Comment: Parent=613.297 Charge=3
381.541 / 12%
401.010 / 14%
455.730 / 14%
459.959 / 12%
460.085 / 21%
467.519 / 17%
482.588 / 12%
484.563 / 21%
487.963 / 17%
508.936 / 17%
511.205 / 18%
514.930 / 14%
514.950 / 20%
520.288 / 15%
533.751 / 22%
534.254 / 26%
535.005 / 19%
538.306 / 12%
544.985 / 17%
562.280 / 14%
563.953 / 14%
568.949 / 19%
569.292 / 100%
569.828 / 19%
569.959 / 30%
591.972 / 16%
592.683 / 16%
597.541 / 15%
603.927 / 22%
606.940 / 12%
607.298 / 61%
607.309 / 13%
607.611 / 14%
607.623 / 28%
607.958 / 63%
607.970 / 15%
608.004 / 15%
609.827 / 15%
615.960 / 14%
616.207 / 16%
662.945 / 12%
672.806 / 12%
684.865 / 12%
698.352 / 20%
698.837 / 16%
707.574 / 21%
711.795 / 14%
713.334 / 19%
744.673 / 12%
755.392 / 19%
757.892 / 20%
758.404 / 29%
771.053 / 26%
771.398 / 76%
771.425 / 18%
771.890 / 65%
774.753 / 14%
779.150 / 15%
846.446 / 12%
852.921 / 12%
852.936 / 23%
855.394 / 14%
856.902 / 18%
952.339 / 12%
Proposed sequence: KTQQASQHIRFSEYD
Conf.: 90%
Close rivals: nothing close
PTMs: none
Calculated monoisotopic mass: 1836.8755 Da
Intensity explained: 19%
Backbone bonds with an ion: 4 of 14
Taxon: Mus musculus
Neutral mass: 1836.869 Da
Peak labels:
533.75 → y8²⁺
855.39 → y14²⁺
771.40 → b13²⁺
852.92 → b14²⁺ +Y
698.35 → b12-NH3²⁺
607.30 → p-H2O³⁺
607.62 → p-NH3³⁺
534.25 → y8²⁺ 13C

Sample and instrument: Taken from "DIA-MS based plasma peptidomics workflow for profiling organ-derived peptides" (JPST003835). Biological source: Mus musculus. Recorded for this sample: material: liver; extract: endogenous peptide extract. Which protease was used? None; the peptides were measured undigested. Instrument | timsTOF HT.